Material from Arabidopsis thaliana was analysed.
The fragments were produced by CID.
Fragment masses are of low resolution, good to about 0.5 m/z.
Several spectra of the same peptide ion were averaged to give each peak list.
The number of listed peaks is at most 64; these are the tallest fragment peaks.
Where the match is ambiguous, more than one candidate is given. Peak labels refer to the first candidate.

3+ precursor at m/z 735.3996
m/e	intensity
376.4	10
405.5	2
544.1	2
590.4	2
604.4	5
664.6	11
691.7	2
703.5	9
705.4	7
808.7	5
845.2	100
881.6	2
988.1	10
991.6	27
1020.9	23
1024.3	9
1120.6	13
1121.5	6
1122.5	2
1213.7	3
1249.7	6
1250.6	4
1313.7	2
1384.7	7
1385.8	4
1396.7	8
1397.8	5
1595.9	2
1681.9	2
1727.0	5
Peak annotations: [(991.6, "y8"), (1120.6, "y9 +E"), (1249.7, "y10 +E"), (1396.7, "y11 +F"), (376.4, "b1 +[+304.2054]-A"), (808.7, "b2 +K[+304.2054]"), (1213.7, "b5 +FEE"), (845.2, "b9++"), (1121.5, "y9 isotope"), (1250.6, "y10 isotope"), (1397.8, "y11 isotope")]
Possible identities: {"[+304.2054]-AK[+304.2054]FEELC[+57.0215]SDLLDR": "confident"}
Modifications: an iTRAQ 8-plex tag on the N-terminus, an iTRAQ 8-plex tag on K2 and carbamidomethylation on C7
Formula: C82[13C]14H158N24[15N]2O30S
Intensity explained: 63%
Bond coverage: 6 of 12
Residues whose order the peaks leave open: L6-D9, L10-R13